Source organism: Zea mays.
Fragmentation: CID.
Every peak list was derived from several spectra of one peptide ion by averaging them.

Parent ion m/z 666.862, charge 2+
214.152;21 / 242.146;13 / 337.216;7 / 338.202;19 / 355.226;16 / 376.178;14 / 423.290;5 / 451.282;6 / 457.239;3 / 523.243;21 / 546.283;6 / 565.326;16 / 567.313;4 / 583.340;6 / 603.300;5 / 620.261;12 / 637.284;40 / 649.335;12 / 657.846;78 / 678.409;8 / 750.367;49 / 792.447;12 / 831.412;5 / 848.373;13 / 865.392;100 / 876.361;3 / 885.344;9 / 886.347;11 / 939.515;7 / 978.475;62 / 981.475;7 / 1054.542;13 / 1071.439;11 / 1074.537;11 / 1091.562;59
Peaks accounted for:
  214.15 a2+
  242.15 b2+
  337.22 b3-H2O+
  338.20 b3-NH3+
  355.23 b3+
  376.18 y3+
  451.28 b4-NH3+
  523.24 y4+
  546.28 y9++
  565.33 b5-H2O+
  583.34 b5+
  620.26 y5-NH3+
  637.28 y5+
  657.85 parent-H2O++
  678.41 b6-H2O+
  750.37 y6+
  792.45 b7-H2O+
  848.37 y7-NH3+
  865.39 y7+
  939.52 b8-H2O+
  978.48 y8+
  1054.54 b9-H2O+
  1074.54 y9-NH3+
  1091.56 y9+
Candidate sequences: {"QILLDLNFDNK": 0.99}
Formula: C60H97N15O19; Monoisotopic mass: 1331.7085 Da; Explained intensity: 89%; Cleavages seen: 7 of 10; Residues whose order the peaks leave open: Q1-I2, D9-K11